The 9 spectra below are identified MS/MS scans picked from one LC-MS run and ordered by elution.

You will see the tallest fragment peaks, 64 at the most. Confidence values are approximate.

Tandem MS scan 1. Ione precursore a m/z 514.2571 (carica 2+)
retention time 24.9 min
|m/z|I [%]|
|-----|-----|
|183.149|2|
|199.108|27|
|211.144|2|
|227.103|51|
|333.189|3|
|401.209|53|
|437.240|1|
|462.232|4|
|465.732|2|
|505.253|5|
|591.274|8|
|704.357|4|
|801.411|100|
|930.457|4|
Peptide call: PEPLEEGTR
Match confidence: secure, 99%
Other contenders: none
Identified fragments: 183.149 = int. PL-28, 199.108 = a2, 211.144 = int. PL, 227.103 = b2, 333.189 = y3, 401.209 = y7^2, 437.240 = b4, 462.232 = y4, 465.732 = y8^2, 505.253 = p-18^2, 591.274 = y5, 704.357 = y6, 801.411 = y7, 930.457 = y8

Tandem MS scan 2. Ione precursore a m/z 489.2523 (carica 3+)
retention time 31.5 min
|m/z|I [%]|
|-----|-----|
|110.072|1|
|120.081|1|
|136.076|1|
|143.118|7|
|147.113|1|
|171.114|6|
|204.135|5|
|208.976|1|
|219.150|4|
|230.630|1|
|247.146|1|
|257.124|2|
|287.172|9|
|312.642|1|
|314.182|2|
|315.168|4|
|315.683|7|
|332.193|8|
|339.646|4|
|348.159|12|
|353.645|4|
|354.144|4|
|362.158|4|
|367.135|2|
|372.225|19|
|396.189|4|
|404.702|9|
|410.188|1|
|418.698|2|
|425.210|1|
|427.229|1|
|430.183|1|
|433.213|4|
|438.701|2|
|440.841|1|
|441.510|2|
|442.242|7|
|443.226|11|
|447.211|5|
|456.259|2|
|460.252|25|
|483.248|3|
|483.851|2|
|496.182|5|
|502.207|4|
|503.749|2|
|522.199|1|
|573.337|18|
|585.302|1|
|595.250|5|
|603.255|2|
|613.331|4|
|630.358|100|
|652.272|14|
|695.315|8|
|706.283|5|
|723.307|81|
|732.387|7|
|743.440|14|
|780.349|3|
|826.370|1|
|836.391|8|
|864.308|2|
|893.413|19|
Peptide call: NDHEVGALGLQQGK
Match confidence: secure, 99%
Other contenders: none
Identified fragments: 110.072 = imm. H, 143.118 = int. LG-28, 147.113 = y1, 171.114 = int. LG, 204.135 = y2, 230.630 = y4^2, 257.124 = int. QQ, 287.172 = y5^2, 314.182 = y3-18, 315.168 = y3-17, 315.683 = y6^2, 332.193 = y3, 353.645 = b7-17^2, 362.158 = b7^2, 367.135 = b3, 372.225 = y7^2, 410.188 = b8-17^2, 418.698 = b8^2, 427.229 = int. GLQQ, 438.701 = b9-17^2, 442.242 = y4-18, 443.226 = y4-17, 447.211 = b9^2, 460.252 = y4, 483.248 = p-18^3, 496.182 = b4, 503.749 = b10^2, 573.337 = y5, 595.250 = b5, 613.331 = y6-17, 630.358 = y6, 652.272 = b6, 695.315 = a7, 706.283 = b7-17, 723.307 = b7, 743.440 = y7, 836.391 = b8, 893.413 = b9

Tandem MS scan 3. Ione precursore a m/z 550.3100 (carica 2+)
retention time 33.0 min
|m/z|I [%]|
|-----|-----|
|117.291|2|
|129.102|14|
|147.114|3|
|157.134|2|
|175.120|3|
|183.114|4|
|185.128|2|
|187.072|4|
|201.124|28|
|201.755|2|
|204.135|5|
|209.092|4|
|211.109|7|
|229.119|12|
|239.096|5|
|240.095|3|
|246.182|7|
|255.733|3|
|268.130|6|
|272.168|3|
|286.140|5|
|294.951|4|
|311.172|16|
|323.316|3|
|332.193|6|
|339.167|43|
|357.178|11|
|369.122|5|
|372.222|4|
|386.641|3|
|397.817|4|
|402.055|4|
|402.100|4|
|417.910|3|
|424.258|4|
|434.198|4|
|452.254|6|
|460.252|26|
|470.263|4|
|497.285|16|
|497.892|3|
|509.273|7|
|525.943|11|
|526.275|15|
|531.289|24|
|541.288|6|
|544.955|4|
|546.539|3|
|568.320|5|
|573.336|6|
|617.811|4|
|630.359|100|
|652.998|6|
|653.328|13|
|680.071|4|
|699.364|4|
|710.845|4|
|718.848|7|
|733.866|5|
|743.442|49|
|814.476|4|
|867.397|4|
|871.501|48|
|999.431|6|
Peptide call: EVGALGLQQGK
Match confidence: secure, 99%
Other contenders: none
Identified fragments: 129.102 = y1-18, 147.114 = y1, 157.134 = int. AL-28, 185.128 = int. AL, 201.124 = a2, 204.135 = y2, 211.109 = b2-18, 229.119 = b2, 268.130 = b3-18, 286.140 = b3, 332.193 = y3, 339.167 = b4-18, 357.178 = b4, 372.222 = y7^2, 452.254 = b5-18, 460.252 = y4, 470.263 = b5, 509.273 = b6-18, 573.336 = y5, 630.359 = y6, 743.442 = y7, 814.476 = y8, 871.501 = y9

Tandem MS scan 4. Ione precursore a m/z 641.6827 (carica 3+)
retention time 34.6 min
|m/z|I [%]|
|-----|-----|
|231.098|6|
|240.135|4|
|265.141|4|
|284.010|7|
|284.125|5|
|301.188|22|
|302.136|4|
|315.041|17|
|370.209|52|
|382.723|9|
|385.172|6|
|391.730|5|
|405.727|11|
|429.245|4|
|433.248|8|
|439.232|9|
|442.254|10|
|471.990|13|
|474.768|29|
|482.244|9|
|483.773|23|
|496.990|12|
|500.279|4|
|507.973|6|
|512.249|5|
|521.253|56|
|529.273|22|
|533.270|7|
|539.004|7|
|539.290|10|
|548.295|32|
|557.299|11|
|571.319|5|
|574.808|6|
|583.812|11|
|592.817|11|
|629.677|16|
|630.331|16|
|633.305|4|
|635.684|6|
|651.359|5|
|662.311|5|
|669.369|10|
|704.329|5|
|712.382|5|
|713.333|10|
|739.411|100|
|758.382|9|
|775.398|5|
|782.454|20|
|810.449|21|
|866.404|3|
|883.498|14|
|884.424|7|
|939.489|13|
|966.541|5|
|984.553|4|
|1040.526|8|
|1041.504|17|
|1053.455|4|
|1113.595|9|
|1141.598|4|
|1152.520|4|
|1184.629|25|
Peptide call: RGSLGPTLTTEAPAAAQPGK
Match confidence: secure, 99%
Other contenders: none
Identified fragments: 231.098 = int. TE, 240.135 = int. APA, 284.125 = int. TEA-18, 301.188 = y3, 302.136 = int. TEA, 370.209 = y8^2, 382.723 = b8-18^2, 391.730 = b8^2, 405.727 = y9^2, 429.245 = y4, 433.248 = b9-18^2, 439.232 = int. PAAAQ, 442.254 = b9^2, 483.773 = b10-18^2, 500.279 = y5, 548.295 = b11-18^2, 557.299 = b11^2, 571.319 = y6, 583.812 = b12-18^2, 592.817 = b12^2, 635.684 = p-18^3, 651.359 = b7-18, 669.369 = b7, 712.382 = b15^2, 739.411 = y8, 782.454 = b8, 810.449 = y9, 883.498 = b9, 939.489 = y10, 966.541 = b10-18, 984.553 = b10, 1113.595 = b11, 1141.598 = y12, 1184.629 = b12

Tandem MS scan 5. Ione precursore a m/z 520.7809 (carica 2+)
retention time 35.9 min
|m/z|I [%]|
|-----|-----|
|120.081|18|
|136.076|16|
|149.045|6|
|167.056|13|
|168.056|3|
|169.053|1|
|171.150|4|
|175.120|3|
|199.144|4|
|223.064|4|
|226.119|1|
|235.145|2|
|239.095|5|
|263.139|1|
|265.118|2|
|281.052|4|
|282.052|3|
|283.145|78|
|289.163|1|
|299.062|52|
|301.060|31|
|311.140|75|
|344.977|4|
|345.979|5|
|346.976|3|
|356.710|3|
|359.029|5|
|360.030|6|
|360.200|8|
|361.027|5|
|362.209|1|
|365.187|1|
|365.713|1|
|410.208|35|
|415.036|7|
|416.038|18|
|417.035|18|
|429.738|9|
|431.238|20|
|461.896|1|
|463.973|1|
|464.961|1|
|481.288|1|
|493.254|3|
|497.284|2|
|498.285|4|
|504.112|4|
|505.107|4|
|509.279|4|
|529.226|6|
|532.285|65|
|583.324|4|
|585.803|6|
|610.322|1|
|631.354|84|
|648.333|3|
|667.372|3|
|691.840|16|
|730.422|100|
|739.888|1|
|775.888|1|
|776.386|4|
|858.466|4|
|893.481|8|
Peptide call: FYVVTAANR
Match confidence: secure, 99%
Other contenders: none
Identified fragments: 120.081 = imm. F, 136.076 = imm. Y, 171.150 = int. VV-28, 175.120 = y1, 199.144 = int. VV, 235.145 = int. YV-28, 263.139 = int. YV, 283.145 = a2, 289.163 = y2, 311.140 = b2, 356.710 = y7-18^2, 360.200 = y3, 362.209 = int. YVV, 365.713 = y7^2, 410.208 = b3, 431.238 = y4, 509.279 = b4, 532.285 = y5, 610.322 = b5, 631.354 = y6, 730.422 = y7, 893.481 = y8

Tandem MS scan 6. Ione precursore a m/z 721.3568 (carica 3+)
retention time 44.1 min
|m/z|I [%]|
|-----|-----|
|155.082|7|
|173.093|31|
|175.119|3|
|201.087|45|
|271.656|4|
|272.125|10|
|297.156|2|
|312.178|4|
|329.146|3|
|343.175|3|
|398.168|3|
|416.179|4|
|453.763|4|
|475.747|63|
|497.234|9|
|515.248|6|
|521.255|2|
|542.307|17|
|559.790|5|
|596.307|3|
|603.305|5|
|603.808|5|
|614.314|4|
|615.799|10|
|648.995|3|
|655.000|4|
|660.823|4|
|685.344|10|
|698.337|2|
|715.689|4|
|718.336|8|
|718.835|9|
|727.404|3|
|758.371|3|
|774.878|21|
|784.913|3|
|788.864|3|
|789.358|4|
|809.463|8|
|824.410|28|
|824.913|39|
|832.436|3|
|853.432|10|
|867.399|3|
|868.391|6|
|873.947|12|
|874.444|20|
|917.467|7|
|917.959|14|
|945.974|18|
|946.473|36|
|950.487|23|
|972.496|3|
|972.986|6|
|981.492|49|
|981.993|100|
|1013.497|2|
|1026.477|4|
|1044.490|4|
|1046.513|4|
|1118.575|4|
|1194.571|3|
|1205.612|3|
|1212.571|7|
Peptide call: AEAGSVVLDDSPAPPAPFEHR
Match confidence: secure, 99%
Other contenders: none
Identified fragments: 173.093 = a2, 175.119 = y1, 201.087 = b2, 272.125 = b3, 312.178 = y2, 329.146 = b4, 343.175 = y5^2, 398.168 = b5-18, 416.179 = b5, 475.747 = y8^2, 497.234 = b6-18, 515.248 = b6, 559.790 = y10^2, 596.307 = b7-18, 603.305 = y11^2, 603.808 = y11^2 isotope, 614.314 = b7, 660.823 = y12^2, 685.344 = y5, 718.336 = y13^2, 718.835 = y13^2 isotope, 727.404 = b8, 774.878 = y14^2, 824.410 = y15^2, 824.913 = y15^2 isotope, 853.432 = y7, 873.947 = y16^2, 874.444 = y16^2 isotope, 917.467 = y17^2, 945.974 = y18^2, 946.473 = y18^2 isotope, 950.487 = y8, 972.496 = y19-18^2, 972.986 = y19-17^2, 981.492 = y19^2, 981.993 = y19^2 isotope, 1026.477 = b11-18, 1044.490 = b11, 1118.575 = y10, 1194.571 = b13-18, 1205.612 = y11, 1212.571 = b13

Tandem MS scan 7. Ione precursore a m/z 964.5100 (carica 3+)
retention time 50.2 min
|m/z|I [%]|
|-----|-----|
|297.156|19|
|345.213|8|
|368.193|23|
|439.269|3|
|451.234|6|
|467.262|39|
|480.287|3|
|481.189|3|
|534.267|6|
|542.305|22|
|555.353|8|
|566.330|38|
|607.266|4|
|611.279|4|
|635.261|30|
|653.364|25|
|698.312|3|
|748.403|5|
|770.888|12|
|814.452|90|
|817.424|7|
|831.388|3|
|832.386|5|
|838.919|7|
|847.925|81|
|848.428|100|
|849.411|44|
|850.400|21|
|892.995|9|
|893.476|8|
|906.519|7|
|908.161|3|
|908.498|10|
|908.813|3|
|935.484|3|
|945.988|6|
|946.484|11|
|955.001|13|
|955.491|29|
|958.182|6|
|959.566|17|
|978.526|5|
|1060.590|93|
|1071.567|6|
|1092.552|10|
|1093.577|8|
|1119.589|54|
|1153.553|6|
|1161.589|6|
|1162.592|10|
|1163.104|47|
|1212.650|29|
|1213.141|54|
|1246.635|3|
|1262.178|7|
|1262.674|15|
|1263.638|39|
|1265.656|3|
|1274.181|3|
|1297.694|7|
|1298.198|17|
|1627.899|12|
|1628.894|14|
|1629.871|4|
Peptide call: PAQAVVSPGQGDGVPGPAQAFPGHLPLPTK as its M+1 isotope
Match confidence: probable, 90%
Other contenders: none
Identified fragments: 297.156 = b3, 345.213 = y3, 368.193 = b4, 439.269 = a5, 467.262 = b5, 480.287 = y9^2, 555.353 = y5, 566.330 = b6, 653.364 = b7, 814.452 = y16^2, 935.484 = b10, 958.182 = p-18^3, 959.566 = y9, 978.526 = y20^2, 1119.589 = y23^2, 1163.104 = y24^2, 1212.650 = y25^2, 1213.141 = y25^2 isotope, 1262.178 = y26^2, 1262.674 = y26^2 isotope, 1263.638 = b14, 1297.694 = y27^2, 1298.198 = y27^2 isotope, 1627.899 = y16, 1628.894 = y16 isotope

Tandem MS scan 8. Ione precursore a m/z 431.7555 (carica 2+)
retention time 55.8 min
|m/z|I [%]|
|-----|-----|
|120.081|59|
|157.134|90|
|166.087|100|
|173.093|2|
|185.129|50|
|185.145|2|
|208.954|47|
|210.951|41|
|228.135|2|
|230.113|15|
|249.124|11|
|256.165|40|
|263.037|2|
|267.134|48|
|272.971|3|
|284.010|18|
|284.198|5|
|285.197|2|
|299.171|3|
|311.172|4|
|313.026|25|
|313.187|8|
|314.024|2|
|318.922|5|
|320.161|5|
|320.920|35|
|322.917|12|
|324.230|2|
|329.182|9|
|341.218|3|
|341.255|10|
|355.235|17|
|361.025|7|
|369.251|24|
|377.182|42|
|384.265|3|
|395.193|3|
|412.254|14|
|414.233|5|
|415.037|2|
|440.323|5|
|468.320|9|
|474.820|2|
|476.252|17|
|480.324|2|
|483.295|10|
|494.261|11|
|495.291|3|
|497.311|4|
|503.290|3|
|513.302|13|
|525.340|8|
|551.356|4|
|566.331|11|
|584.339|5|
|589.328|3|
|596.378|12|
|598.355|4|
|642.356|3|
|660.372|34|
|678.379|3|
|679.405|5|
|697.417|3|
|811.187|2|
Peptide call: AIALVGATF
Match confidence: secure, 99%
Other contenders: none
Identified fragments: 120.081 = imm. F, 157.134 = a2, 166.087 = y1, 173.093 = int. AT, 185.129 = b2, 228.135 = int. VGA, 230.113 = int. GAT, 249.124 = y2-18, 256.165 = b3, 267.134 = y2, 284.198 = int. ALV, 320.161 = y3-18, 329.182 = int. VGAT, 341.218 = int. ALVG, 341.255 = a4, 369.251 = b4, 377.182 = y4-18, 395.193 = y4, 440.323 = a5, 468.320 = b5, 476.252 = y5-18, 494.261 = y5, 525.340 = b6, 596.378 = b7, 660.372 = y7-18, 678.379 = y7

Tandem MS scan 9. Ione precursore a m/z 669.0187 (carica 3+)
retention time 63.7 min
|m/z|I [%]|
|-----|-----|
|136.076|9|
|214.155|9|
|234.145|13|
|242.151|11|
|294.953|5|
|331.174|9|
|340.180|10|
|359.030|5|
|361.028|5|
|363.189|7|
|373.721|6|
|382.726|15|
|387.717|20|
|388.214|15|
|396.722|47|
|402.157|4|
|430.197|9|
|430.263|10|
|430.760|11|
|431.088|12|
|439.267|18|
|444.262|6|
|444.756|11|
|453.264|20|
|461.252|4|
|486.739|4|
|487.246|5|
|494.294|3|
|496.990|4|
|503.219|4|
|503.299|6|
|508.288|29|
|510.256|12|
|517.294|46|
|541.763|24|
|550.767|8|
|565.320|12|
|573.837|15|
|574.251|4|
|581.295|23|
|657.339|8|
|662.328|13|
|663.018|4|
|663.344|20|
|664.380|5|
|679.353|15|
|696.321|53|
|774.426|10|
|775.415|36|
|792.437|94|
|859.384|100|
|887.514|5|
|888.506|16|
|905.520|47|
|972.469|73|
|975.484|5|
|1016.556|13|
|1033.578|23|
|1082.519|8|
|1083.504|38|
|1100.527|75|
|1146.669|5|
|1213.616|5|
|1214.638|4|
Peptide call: QLSHVNLIQLYDAFESK
Match confidence: secure, 99%
Other contenders: none
Identified fragments: 136.076 = imm. Y, 214.155 = a2, 234.145 = y2, 242.151 = b2, 331.174 = b6-18^2, 340.180 = b6^2, 363.189 = y3, 387.717 = b7-18^2, 388.214 = b7-17^2, 396.722 = b7^2, 430.197 = y7^2, 444.262 = b8-18^2, 444.756 = b8-17^2, 453.264 = b8^2, 486.739 = y8^2, 508.288 = b9-18^2, 510.256 = y4, 517.294 = b9^2, 541.763 = y9-18^2, 550.767 = y9^2, 573.837 = b10^2, 581.295 = y5, 662.328 = b6-17, 663.018 = p-18^3, 663.344 = p-17^3, 679.353 = b6, 696.321 = y6, 774.426 = b7-18, 775.415 = b7-17, 792.437 = b7, 859.384 = y7, 887.514 = b8-18, 905.520 = b8, 972.469 = y8, 1016.556 = b9-17, 1033.578 = b9, 1082.519 = y9-18, 1083.504 = y9-17, 1100.527 = y9, 1146.669 = b10, 1213.616 = y10

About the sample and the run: The sample is from Homo sapiens. The fragments were produced by HCD.